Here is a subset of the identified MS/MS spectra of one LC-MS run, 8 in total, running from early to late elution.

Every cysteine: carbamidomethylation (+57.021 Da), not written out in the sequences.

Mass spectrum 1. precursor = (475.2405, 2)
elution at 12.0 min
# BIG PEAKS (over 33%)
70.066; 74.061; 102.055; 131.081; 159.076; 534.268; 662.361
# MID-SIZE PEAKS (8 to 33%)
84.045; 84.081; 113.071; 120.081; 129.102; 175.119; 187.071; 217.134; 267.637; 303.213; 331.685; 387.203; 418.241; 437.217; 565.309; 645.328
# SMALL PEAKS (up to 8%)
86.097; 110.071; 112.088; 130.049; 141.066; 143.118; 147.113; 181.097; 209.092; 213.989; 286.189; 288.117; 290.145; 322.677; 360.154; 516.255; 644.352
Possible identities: {"TGEPFDRK": "99%"}
Fragment matches: y1 147.113, y2 303.213, y3 418.241, y4 565.309, y5 662.361, y5^2 331.685, b2 159.076, b3 288.117, y1-H2O 129.102, y2-NH3 286.189, y5-H2O 644.352, y5-H2O^2 322.677, y6-H2O^2 387.203, b2-H2O 141.066, a1 74.061, a2 131.081, internal GE 187.071, internal PFD 360.154, internal PFDR 516.255, imm. P 70.066, imm. E-H2O 84.045, imm. K-NH3 84.081, imm. E 102.055, imm. R-NH3 112.088, imm. F 120.081

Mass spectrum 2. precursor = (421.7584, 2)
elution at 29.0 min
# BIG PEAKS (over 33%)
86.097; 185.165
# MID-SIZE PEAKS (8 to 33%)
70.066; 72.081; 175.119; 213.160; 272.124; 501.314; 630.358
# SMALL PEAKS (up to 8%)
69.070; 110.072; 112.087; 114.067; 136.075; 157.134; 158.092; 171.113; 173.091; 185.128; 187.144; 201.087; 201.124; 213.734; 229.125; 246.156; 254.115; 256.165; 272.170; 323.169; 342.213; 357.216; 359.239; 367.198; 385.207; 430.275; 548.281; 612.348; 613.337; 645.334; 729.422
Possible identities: {"IVEAALAR": "99%"}
Fragment matches: y1 175.119, y2 246.156, y3 359.239, y4 430.275, y5 501.314, y6 630.358, y7 729.422, b2 213.160, y1-NH3 158.092, y3-NH3 342.213, y6-H2O 612.348, a2 185.165, internal AL-CO 157.134, internal EA-CO 173.091, internal AL 185.128, internal EA 201.087, internal EAA-H2O 254.115, internal AAL 256.165, internal EAA 272.124, internal EAAL 385.207, imm. V 72.081, imm. L/I 86.097, imm. R-NH3 112.087

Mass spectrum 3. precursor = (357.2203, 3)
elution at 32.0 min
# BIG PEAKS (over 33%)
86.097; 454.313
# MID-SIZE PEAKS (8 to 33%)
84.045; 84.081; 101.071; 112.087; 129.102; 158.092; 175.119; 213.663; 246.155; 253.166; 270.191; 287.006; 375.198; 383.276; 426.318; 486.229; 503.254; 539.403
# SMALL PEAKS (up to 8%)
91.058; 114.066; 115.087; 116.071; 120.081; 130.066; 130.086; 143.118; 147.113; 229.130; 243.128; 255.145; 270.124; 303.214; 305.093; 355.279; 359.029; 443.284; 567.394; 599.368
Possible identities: {"LRLAIQEAR": "99%"}
Fragment matches: y1 175.119, y2 246.155, y3 375.198, y4 503.254, b2 270.191, b3 383.276, b4 454.313, b5 567.394, y1-NH3 158.092, y2-NH3 229.130, y4-NH3 486.229, y4-H2O^2 243.128, b2-NH3 253.166, a3 355.279, a4 426.318, a5 539.403, imm. E-H2O 84.045, imm. L/I 86.097, imm. Q 101.071, imm. R-NH3 112.087

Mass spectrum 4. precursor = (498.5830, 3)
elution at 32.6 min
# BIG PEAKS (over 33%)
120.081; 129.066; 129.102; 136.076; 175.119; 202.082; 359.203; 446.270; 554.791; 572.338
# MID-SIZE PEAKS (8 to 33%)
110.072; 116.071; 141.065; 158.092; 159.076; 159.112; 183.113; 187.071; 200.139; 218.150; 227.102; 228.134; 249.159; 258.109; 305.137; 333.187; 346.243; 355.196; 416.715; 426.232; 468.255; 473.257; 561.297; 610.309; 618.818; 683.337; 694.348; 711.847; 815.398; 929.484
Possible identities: {"AGEQYIDRDLASR": "99%"}
Fragment matches: y1 175.119, y3 333.187, y4 446.270, y5 561.297, y6^2 359.203, y7^2 416.715, y8^2 473.257, y9^2 554.791, y10^2 618.818, y11^2 683.337, y12^2 711.847, b2 129.066, b3 258.109, y1-NH3 158.092, y7-NH3 815.398, y10-NH3^2 610.309, internal AS-H2O 141.065, internal AS 159.076, internal GE 187.071, imm. Y 136.076

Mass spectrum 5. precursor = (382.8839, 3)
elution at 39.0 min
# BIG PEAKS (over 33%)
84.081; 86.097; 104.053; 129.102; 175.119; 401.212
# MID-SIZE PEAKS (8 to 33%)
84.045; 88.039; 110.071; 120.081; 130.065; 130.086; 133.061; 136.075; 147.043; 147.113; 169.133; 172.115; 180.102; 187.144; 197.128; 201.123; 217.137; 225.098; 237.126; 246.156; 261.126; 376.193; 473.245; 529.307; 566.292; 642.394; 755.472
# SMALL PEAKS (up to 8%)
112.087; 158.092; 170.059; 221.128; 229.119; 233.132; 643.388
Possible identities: {"M(+15.99)LMILKPER": "95%"}
Fragment matches: y1 175.119, y3 401.212, y4 529.307, y5 642.394, y6 755.472, b2 261.126, y1-NH3 158.092, b2-CH4SO 197.128, a2 233.132, imm. E-H2O 84.045, imm. K-NH3 84.081, imm. L/I 86.097, imm. M 104.053, imm. R-NH3 112.087

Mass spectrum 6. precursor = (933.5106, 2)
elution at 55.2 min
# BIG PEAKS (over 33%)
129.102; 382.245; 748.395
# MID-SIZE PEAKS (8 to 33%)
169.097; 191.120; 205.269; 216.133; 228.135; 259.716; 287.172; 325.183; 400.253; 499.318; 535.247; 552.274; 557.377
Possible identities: {"ASKLVSAVTNFPVQYNK": "90%"}
Fragment matches: y4 552.274, y6 748.395, b3 287.172, b4 400.253, b5 499.318, y1-H2O 129.102, y4-NH3 535.247, b4-H2O 382.245, internal SK 216.133, internal PVQ 325.183

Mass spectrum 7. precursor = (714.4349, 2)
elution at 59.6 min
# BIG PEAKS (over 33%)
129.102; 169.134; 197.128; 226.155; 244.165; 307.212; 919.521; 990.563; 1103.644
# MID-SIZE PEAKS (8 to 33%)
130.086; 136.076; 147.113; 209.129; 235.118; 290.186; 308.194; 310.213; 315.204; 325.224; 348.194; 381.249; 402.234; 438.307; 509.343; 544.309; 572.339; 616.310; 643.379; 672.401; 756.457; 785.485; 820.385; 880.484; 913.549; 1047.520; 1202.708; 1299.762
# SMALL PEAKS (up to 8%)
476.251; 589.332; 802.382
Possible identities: {"KPVIAYIAGLSAPK": "99%"}
Fragment matches: y1 147.113, y2 244.165, y3 315.204, y4 402.234, y6 572.339, y7 643.379, y8 756.457, y9 919.521, y10 990.563, y11 1103.644, y12 1202.708, y13 1299.762, b2 226.155, b3 325.224, b4 438.307, b5 509.343, b6 672.401, b7 785.485, b9 913.549, y1-H2O 129.102, y1-NH3 130.086, b2-NH3 209.129, b3-H2O 307.212, b3-NH3 308.194, internal PV-CO 169.134, internal PV 197.128, internal PVI 310.213, internal IAY 348.194, internal PVIA 381.249, internal PVIAY 544.309, imm. Y 136.076

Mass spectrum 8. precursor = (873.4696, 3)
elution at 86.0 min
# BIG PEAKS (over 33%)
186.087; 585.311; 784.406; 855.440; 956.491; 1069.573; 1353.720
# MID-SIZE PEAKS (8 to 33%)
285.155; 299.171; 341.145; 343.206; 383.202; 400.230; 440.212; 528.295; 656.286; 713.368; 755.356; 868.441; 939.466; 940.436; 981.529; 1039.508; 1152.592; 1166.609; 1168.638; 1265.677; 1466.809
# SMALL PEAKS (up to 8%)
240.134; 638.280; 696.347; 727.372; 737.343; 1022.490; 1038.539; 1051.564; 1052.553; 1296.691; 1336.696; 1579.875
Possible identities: {"ANVPAGDVSEVILGQVLTAAQGQGPAR": "99%"}
Fragment matches: y3 343.206, y4 400.230, y5 528.295, y6 585.311, y7 713.368, y8 784.406, y9 855.440, y10 956.491, y11 1069.573, y12 1168.638, y13 1296.691, y14 1353.720, y15 1466.809, y16 1579.875, b2 186.087, b3 285.155, b10 940.436, b11 1039.508, b12 1152.592, b13 1265.677, y4-NH3 383.202, y7-NH3 696.347, y10-NH3 939.466, y11-H2O 1051.564, y11-NH3 1052.553, y14-NH3 1336.696, b11-NH3 1022.490, internal LGQ 299.171, internal PAGD 341.145, internal PAGDV 440.212

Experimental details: Organism: Hyphomicrobium sp. MC8b. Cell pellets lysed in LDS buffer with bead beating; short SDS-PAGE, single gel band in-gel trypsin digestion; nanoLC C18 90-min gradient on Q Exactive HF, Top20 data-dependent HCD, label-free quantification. Conditions of this sample: strain: MC8b; material: cells; medium: mineral minimal medium; time: exponential phase; genome: PRJEB40967. Proteolysis: trypsin. The measurements were made on Q Exactive HF.